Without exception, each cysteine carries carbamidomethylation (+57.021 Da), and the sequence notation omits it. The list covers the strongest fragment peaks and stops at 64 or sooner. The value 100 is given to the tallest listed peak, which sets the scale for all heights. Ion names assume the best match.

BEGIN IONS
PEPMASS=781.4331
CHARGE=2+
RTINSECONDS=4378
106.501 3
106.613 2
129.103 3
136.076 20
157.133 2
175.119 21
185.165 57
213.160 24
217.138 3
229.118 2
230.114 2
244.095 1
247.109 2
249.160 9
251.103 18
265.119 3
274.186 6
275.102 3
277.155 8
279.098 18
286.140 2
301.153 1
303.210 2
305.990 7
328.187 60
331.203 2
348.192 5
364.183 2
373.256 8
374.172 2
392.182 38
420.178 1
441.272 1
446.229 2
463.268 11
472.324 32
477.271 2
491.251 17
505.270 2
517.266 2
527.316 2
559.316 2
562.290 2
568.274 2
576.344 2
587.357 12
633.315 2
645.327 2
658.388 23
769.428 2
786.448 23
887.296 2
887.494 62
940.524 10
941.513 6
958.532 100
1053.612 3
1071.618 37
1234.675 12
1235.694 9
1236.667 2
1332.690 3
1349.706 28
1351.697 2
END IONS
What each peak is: y1+ +R (175.119); y2+ +V (274.186); y3+ +V (373.256); y4+ +V (472.324); y5+ +D (587.357); y6+ +A (658.388); y7+ +Q (786.448); y8+ +T (887.494); y9+ +A (958.532); y10+ +L (1071.618); y11+ +Y (1234.675); y12+ +D (1349.706); b2+ +VI (213.160); b3+ +D (328.187); b4+ +Y (491.251); y9-H2O+ (940.524); y9-NH3+ (941.513); y10-H2O+ (1053.612); y12-NH3+ (1332.690); a2+ (185.165); internal ID (229.118); internal TQ (230.114); internal YL-CO (249.160); internal DY-CO (251.103); internal YL (277.155); internal DY (279.098); internal ADV (286.140); internal ATQ (301.153); internal YLA (348.192); internal IDY (392.182); imm Y (136.076)
ID: VIDYLATQADVVVR
Estimated probability: 99%
Mods: none
Calculated mass: 1560.8512 Da
Order not shown by the fragments: V1-I2

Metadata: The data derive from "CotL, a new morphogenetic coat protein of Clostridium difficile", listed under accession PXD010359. The sample analysed here came from Clostridioides difficile 630. Sample details: strain: 630; material: spores; extract: total spore proteins, urea 8 M. Protein cleavage by trypsin. Instrument = Q Exactive HF; fragmentation = HCD.